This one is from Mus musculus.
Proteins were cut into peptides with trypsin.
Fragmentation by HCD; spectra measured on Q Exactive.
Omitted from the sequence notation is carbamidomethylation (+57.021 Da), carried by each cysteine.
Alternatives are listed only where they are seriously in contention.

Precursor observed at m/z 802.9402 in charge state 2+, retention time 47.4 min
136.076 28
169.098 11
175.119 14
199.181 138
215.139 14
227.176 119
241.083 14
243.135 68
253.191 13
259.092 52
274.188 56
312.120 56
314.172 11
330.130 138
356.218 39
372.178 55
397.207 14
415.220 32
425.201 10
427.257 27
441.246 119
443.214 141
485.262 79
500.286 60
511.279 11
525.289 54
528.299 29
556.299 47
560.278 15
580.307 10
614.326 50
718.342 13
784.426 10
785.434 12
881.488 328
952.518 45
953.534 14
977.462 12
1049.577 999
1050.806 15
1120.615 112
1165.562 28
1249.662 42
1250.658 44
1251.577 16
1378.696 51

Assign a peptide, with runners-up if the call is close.
IIEEAPAPGINPEVR
Confidence: fairly confident
Also possible: nothing close

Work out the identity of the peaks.
175.12 y1, 274.19 y2, 500.29 y4, 614.33 y5, 784.43 y7, 881.49 y8, 441.25 y8 2+, 952.52 y9, 1049.58 y10, 525.29 y10 2+, 1120.62 y11, 1249.66 y12, 1378.70 y13, 227.18 b2, 356.22 b3, 485.26 b4, 556.30 b5, 199.18 a2, 169.10 int(AP), 215.14 int(IE-CO), 241.08 int(EE-H2O), 243.14 int(IE), 259.09 int(EE), 312.12 int(EEA-H2O), 330.13 int(EEA), 372.18 int(IEE), 443.21 int(IEEA), 1250.66 y12 13C

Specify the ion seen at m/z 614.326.
At m/z 614.326: y5, corresponding to the last 5 residues (NPEVR), charge 1+.

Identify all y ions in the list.
y1, y2, y4, y5, y7, y8, y9, y10, y11, y12 and y13.

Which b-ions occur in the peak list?
b2, b3, b4 and b5.

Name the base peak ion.
m/z 1049.577 is due to y10, that is, the last 10 residues (PAPGINPEVR), charge 1+.